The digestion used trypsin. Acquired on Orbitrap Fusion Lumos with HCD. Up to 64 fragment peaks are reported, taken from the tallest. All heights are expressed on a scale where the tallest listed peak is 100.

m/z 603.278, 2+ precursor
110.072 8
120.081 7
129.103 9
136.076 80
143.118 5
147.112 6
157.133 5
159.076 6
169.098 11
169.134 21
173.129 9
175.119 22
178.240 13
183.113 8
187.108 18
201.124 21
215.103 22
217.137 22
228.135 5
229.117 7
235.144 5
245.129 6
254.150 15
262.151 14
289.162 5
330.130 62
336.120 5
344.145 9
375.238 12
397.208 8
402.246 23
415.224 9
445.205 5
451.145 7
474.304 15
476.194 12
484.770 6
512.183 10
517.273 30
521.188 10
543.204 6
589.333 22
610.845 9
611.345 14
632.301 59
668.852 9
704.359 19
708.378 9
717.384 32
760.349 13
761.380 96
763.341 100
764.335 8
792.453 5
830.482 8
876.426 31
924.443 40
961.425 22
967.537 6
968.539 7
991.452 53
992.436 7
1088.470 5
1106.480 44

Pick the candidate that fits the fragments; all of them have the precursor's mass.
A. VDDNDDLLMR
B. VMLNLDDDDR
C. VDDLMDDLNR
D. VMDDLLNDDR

Option C.

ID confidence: 99%
What each peak is: 763.341 [y6]; 330.130 [b3]; 632.301 [y5]; 991.452 [y8]; 1106.480 [y9]; 876.426 [y7]; 517.273 [y4]; 402.246 [y3]; 175.119 [y1]; 215.103 [b2]; 187.108 [a2]; 344.145 [int(DDL)]; 289.162 [y2]; 1088.470 [y9-18]